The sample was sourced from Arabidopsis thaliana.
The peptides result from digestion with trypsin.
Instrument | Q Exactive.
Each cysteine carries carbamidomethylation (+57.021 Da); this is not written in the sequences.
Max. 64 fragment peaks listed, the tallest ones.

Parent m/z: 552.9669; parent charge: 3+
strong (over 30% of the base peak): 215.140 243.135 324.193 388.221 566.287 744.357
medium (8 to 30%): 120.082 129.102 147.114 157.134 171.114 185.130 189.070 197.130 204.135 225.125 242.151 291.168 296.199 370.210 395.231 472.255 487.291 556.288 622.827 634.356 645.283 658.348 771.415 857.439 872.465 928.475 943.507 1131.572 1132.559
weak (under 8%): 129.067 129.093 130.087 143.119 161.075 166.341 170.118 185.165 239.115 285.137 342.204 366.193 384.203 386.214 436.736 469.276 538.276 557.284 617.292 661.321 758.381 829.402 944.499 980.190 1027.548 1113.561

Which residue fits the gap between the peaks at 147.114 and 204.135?
For a gap of 57.021, the match is glycine (G), with residue mass 57.021.

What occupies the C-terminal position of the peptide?
Lysine (K).

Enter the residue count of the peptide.
The peptide has 16 residues.

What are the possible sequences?
ELVAIGMATHFVPSGK (prob. 99%)

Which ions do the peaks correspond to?
- 388.221: y4
- 215.140: a2
- 324.193: b3-H2O
- 243.135: b2
- 566.287: y11(2+)
- 197.130: internal VP
- 157.134: internal AI-CO
- 204.135: y2
- 1131.572: y11
- 395.231: b4-H2O
- 771.415: y7
- 129.102: y1-H2O
- 120.082: imm(F)
- 943.507: y9
- 658.348: y13(2+)
- 171.114: internal VA
- 225.125: b2-H2O
- 622.827: y12(2+)
- 634.356: y6
- 291.168: y3
- 147.114: y1
- 487.291: y5
- 472.255: y9(2+)
- 872.465: y8
- 242.151: internal AIG
- 185.130: internal AI
- 370.210: y4-H2O
- 189.070: internal GM
- 386.214: y7(2+)
- 342.204: b3
- 130.087: y1-NH3
- 436.736: y8(2+)
- 143.119: internal VA-CO
- 239.115: internal TH
- 384.203: internal HFV
- 161.075: internal GM-CO
- 557.284: y11-H2O(2+)
- 285.137: internal HF
- 469.276: y5-H2O
- 1113.561: y11-H2O

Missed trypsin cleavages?
None.

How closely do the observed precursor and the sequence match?
We calculate m/z 552.9641, so the error is +5.0 ppm.

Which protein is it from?
3-hydroxyisobutyryl-CoA hydrolase-like protein 5 (At1g06550, Q9SHJ8), residues 179 to 194; it is shared, with other genes numbering 3.

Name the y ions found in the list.
y1, y2, y3, y4, y5, y6, y7, y8, y9, y11, y12 and y13.